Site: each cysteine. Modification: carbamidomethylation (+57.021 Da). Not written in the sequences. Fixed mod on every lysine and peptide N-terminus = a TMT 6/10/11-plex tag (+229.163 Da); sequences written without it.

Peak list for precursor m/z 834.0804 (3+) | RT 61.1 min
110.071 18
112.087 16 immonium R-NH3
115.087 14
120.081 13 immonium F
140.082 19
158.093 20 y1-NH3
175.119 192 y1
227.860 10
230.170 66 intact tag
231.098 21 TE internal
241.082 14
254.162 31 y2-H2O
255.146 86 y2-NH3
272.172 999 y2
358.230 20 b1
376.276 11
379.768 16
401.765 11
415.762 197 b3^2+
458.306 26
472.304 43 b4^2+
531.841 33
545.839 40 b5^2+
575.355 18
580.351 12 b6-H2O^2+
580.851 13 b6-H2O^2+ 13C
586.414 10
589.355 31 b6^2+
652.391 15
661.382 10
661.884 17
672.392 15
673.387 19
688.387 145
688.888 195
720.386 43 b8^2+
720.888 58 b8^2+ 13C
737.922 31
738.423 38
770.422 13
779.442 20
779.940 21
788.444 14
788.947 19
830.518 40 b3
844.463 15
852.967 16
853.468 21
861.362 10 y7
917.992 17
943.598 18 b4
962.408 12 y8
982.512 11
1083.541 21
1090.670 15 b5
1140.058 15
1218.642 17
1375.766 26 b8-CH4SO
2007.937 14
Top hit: QKDIFSM(+15.99)DVTEEESDPR
Match probability: 99%
PTMs: oxidation on M7
Chemical formula: C100[13C]8H172N24[15N]2O39S
Share of listed intensity explained: 69%
Bond coverage: 10 of 16
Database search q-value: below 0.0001

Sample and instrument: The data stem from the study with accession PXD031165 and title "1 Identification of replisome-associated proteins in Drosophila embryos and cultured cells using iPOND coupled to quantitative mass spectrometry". The sample is from Drosophila melanogaster. Sample conditions: extract: iPOND streptavidin pull-down of EdU-labelled nascent chromatin; multiplexed conditions: EdU pulse and thymidine chase replicates. The protease used was trypsin. Precursor fragmentation: HCD.